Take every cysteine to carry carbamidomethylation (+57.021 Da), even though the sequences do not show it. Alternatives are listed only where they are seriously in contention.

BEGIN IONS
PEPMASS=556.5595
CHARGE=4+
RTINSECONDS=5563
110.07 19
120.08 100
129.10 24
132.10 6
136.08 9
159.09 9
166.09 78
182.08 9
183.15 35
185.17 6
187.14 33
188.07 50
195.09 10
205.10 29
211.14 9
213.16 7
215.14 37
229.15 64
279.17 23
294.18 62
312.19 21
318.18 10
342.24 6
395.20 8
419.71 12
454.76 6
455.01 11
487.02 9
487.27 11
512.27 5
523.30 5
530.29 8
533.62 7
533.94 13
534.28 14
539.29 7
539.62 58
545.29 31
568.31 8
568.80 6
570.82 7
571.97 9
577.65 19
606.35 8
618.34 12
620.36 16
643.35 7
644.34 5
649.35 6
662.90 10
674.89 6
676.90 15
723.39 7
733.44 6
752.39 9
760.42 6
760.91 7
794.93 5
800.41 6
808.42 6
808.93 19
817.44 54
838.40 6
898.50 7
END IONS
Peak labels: 120.08 = immonium F | 166.09 = y1 | 294.18 = int. PIT-H2O | 817.44 = b16^2 | 545.29 = b16^3 | 279.17 = y2 | 312.19 = int. PIT | 110.07 = immonium H | 808.93 = b16-NH3^2 | 577.65 = b17^3 | 419.71 = b8^2 | 618.34 = b12^2 | 195.09 = b2 | 395.20 = b4 | 674.89 = b13^2 | 838.40 = b8 | 760.42 = b15^2 | 568.80 = b11^2 | 808.42 = b16-H2O^2 | 523.30 = b5 | 512.27 = b10^2
Candidate peptides: {"HGTVKAEN[Deamidated]GKLVINGNPITIF": "95%"}
PTMs: deamidation on N8; Formula: C100H163N27O30; Precursor error: +1.3 ppm; Taxon: Homo sapiens; Observed mass: 2222.209 Da; Order not shown by the fragments: H1-G2, T3-V4, A6-N8, G9-K10, N14-G15, I18-T19

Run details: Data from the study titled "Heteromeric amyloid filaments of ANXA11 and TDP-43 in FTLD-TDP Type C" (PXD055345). The origin of the sample is Homo sapiens. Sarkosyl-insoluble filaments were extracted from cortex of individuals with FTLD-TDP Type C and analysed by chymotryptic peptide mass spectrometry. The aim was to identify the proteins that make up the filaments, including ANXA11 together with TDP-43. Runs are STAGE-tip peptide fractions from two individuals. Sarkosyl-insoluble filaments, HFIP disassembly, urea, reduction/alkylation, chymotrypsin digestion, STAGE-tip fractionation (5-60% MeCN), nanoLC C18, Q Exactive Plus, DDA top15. The sample: material: prefrontal cortex, sarkosyl-insoluble filament extract; clinical group: FTLD-TDP type C; extract: sarkosyl-insoluble, chymotrypsin digest; fraction: 3. Proteins were proteolysed with chymotrypsin. Instrument used: Q Exactive Plus. Fragmentation used: HCD.